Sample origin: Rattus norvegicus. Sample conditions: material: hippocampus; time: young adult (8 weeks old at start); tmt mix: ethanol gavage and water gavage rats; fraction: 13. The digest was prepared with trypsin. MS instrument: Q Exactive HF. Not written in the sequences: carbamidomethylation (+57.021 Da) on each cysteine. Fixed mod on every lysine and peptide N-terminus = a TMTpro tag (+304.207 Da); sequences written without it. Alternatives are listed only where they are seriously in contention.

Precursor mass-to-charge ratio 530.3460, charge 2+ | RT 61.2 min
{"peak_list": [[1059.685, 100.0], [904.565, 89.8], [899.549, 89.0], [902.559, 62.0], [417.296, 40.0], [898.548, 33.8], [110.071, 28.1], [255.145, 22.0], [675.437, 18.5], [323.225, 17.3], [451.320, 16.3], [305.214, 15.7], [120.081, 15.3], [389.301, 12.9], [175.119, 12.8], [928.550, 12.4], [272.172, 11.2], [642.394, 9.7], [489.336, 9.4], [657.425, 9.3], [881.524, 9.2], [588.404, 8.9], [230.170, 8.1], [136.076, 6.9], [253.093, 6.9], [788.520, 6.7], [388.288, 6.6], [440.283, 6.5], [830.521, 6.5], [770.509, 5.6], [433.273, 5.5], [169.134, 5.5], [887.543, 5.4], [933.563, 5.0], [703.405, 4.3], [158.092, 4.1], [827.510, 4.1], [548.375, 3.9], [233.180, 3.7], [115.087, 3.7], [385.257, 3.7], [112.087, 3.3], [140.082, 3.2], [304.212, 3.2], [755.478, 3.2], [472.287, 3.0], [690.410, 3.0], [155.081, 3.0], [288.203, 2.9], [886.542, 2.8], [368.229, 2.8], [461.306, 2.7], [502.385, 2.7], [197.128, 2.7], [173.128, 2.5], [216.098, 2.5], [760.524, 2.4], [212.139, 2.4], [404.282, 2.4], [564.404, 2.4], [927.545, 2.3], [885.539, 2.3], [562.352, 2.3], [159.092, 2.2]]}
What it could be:
1. IAVSLPR (confidence 0.80)
2. LAVSLPR (confidence 0.15)
I/L variants: identical fragment masses.
Measured neutral mass: 1058.677 Da
Fragment assignments for the first candidate:
112.087 imm R-NH3
158.092 y1-NH3
175.119 y1
255.145 y2-NH3
272.172 y2
305.214 intact tag
368.229 y3-NH3
385.257 y3
472.287 y4
489.336 b2
588.404 b3
642.394 y6
657.425 b4-H2O
675.437 b4
760.524 a5
770.509 b5-H2O
788.520 b5
1059.685 prec